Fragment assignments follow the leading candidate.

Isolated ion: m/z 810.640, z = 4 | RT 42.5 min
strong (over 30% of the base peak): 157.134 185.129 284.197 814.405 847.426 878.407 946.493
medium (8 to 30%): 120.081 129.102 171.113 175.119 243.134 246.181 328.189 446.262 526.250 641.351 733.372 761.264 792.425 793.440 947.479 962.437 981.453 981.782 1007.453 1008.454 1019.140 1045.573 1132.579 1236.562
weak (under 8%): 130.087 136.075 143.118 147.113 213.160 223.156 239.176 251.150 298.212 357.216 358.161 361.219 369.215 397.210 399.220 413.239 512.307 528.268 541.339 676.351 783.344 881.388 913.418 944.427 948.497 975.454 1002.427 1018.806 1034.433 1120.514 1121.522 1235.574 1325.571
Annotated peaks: {"120.08": "Imm-F", "129.10": "y(1)-H2O", "130.09": "y(1)-NH3", "147.11": "y(1)", "157.13": "a(2)", "185.13": "b(2)", "246.18": "y(2)", "284.20": "internal-LLG", "298.21": "b(3)", "357.22": "y(3)-H2O", "446.26": "y(4)", "676.35": "y(6)", "733.37": "y(7)", "946.49": "y(9)", "1018.81": "y(28)+++", "1019.14": "y(28)+++ isotope", "1132.58": "y(11)"}
Peptide matches:
- ALLGFSSDVTDREDDKNQDSVVNGTEAEVK isolated at M+1, high
Modifications: none
Chemical formula: C134H216N38O55
Calculated mass: 3237.5273 Da
Share of listed intensity explained: 37%
Neutral mass: 3238.531 Da (M+1 peak)
Residues whose order the peaks leave open: A1-L2, G4-D19, S20-V21, V22-N23, T25-E26, A27-E28

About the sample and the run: Organism of origin: Homo sapiens. Enzyme used for proteolysis: trypsin. MS/MS fragmentation: HCD.